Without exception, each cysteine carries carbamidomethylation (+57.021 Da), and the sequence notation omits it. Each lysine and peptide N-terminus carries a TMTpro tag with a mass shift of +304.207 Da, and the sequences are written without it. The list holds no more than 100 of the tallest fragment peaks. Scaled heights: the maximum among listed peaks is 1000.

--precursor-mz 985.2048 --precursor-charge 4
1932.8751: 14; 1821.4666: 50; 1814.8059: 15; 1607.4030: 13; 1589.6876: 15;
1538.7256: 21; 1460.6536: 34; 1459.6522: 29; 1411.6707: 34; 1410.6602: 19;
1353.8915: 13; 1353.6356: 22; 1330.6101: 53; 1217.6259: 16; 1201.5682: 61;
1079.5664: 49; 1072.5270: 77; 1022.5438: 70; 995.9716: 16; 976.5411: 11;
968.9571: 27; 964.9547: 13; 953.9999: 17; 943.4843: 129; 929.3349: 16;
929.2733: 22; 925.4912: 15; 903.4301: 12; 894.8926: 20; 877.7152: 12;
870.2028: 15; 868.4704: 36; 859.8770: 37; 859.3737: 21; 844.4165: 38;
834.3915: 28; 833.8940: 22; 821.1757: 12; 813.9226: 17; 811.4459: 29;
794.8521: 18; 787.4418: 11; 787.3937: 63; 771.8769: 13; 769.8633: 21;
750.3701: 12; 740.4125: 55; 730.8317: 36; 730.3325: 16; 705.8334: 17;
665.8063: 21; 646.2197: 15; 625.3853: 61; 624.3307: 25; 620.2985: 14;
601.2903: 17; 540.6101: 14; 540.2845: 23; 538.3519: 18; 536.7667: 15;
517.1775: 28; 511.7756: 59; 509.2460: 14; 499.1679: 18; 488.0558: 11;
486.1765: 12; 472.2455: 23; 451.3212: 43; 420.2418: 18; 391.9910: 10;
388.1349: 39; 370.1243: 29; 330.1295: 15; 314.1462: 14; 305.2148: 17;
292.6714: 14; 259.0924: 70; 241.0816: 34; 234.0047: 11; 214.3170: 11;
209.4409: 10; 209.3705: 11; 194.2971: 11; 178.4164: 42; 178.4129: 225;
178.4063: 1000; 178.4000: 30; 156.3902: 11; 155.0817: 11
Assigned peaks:
- y1, 451.3212
- y2, 538.3519
- y3, 625.3853
- y4, 740.4125
- y5, 811.4459
- y6, 868.4704
- y7, 925.4912
- y8, 1022.5438
- y8^2+, 511.7756
- y9, 1079.5664
- y9^2+, 540.2845
- y10^2+, 620.2985
- y12, 1353.6356
- y13, 1410.6602
- y13^2+, 705.8334
- y15, 1538.7256
- y15^2+, 769.8633
- y17^2+, 833.8940
- y21^2+, 968.9571
- b1, 420.2418
- b3, 624.3307
- b4, 787.3937
- b5, 844.4165
- b6, 943.4843
- b7, 1072.5270
- b8, 1201.5682
- b9, 1330.6101
- b10, 1459.6522
- y19-NH3^2+, 903.4301
- y22-NH3^2+, 995.9716
- EEA internal, 330.1295
- EEE-H2O internal, 370.1243
- EEE internal, 388.1349
- EEEE internal, 517.1775
- whole tag, 305.2148
- y17^2+ iso1, 834.3915
- b10 iso1, 1460.6536
Top hit: DFGYGVEEEEEEAAAAGGGVGAGAGGGCGPGGADSSK
Confidence in the match: firm, 99%
Modifications: only the fixed ones
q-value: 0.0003
Organism: Homo sapiens
Stretches of unproven order: F2-G3, E11-A16, G17-V20, G21-A22, G23-A24

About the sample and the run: This sample is of Homo sapiens origin. The sample: strain: HCT116; material: cell lysate; extract: soluble fraction after 48-58 °C heat gradient; multiplexed treatments: water control, O-acetyl-ADP-ribose, ADP-ribose, nicotinamide, NAD, AMP (1 mM each). The peptides result from digestion with trypsin. Precursors were fragmented using HCD; instrument: Orbitrap Fusion Lumos.